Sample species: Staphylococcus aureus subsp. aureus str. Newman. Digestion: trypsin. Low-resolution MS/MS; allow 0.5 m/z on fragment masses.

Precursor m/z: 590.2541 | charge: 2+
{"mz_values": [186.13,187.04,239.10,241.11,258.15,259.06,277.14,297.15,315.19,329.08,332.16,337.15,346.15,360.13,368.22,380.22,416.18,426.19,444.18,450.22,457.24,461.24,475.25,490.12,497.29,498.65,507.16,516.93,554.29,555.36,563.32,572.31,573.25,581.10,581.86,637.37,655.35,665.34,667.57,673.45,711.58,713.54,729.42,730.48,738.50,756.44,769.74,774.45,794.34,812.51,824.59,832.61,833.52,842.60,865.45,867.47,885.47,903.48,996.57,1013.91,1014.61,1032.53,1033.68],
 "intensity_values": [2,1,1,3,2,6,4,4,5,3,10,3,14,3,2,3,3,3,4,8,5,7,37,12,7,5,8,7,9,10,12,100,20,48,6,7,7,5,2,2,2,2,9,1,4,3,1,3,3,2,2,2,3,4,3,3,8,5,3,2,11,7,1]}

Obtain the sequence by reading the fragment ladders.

Precursor at m/z 590.2541 and 2+, hence neutral mass 1178.494 Da.

y fragments, read from the C-terminus, starting with one water and one proton (19.018):
y2 277.14: +258.12 = tentatively E + E
y4 507.16: +230.02 = possibly D + D, or E + T, or M + V (order not shown)
y6 665.34: +158.18 = possibly A + S, or G + T (order not shown)
y7 794.34: +129.00 = E
y8 865.45: +71.11 = A
From the final y ion to the whole peptide (MH+): 314.05 = possibly K/Q + W (order not shown)

b series, reading in from the N-terminus, initial value a proton (1.007):
b? 315.19: +314.18 = possibly K/Q + W (order not shown)
b? 572.31: +257.12 = possibly A + W, or C(+57.02) + P, or E + K/Q, or R + T (order not shown)
b? 673.45: +101.14 = T
b? 774.45: +101.00 = T
b? 903.48: +129.03 = E
Subtract the last b ion from the whole peptide (MH+, less water): 258.01 = tentatively E + E

b 572.31 plus y 665.34 differs from the neutral mass plus two protons by 57.14 = G

Sequence with mass gaps: {314.18}AEGTTE{258.12}.

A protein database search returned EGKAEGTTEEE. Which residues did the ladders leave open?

314.18: EGK, 314.159 by calculation
258.12: EE, 258.085 by calculation
The whole peptide comes to 1178.494 Da, against 1178.494 measured.

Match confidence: near certain, 99%
Annotation: 277.14 (y2) | 507.16 (y4) | 665.34 (y6) | 794.34 (y7) | 865.45 (y8) | 315.19 (b3) | 572.31 (b6) | 673.45 (b7) | 774.45 (b8) | 903.48 (b9) | 259.06 (y2-H2O) | 490.12 (y4-NH3) | 297.15 (b3-H2O) | 368.22 (b4-H2O) | 554.29 (b6-H2O) | 555.36 (b6-NH3) | 655.35 (b7-H2O) | 756.44 (b8-H2O) | 885.47 (b9-H2O) | 1014.61 (b10-H2O) | 581.10 (p-H2O²⁺) | 573.25 (b6 13C)